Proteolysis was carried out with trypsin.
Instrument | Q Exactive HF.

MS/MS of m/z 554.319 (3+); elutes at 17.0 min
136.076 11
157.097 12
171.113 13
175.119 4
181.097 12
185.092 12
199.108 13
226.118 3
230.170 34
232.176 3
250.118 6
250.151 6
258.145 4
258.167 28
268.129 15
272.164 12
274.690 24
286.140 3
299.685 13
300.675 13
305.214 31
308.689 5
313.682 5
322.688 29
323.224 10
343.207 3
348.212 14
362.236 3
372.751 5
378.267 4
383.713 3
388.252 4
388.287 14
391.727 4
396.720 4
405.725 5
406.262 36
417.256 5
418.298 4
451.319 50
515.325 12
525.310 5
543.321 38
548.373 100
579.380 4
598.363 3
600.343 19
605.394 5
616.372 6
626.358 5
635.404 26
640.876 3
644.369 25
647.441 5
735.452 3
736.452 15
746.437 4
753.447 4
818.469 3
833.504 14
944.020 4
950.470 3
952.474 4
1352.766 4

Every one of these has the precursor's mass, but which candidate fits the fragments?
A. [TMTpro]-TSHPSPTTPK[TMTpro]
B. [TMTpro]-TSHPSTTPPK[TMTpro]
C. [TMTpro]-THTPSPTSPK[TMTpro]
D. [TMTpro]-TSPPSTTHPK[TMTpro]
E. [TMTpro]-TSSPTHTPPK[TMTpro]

[TMTpro]-THTPSPTSPK[TMTpro], listed as C. Matching b and y ions: 4 for A, 4 for B, 12 for C, 4 for D and 4 for E.

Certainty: confident
Peak labels: y(1) at 451.319 | y(2) at 548.373 | y(2)^2+ at 274.690 | y(3) at 635.404 | y(4) at 736.452 | y(5) at 833.504 | y(5)^2+ at 417.256 | b(1) at 406.262 | b(2) at 543.321 | b(2)^2+ at 272.164 | b(3) at 644.369 | b(3)^2+ at 322.688 | b(2)-H2O at 525.310 | b(3)-H2O at 626.358 | b(3)-H2O^2+ at 313.682 | b(5)-H2O^2+ at 405.725 | a(1) at 378.267 | a(2) at 515.325 | a(3) at 616.372 | PS-CO internal at 157.097 | TP-CO internal at 171.113 | TP-H2O internal at 181.097 | PS internal at 185.092 | TP internal at 199.108 | TPS-H2O internal at 268.129 | TPS internal at 286.140 | tag ion at 305.214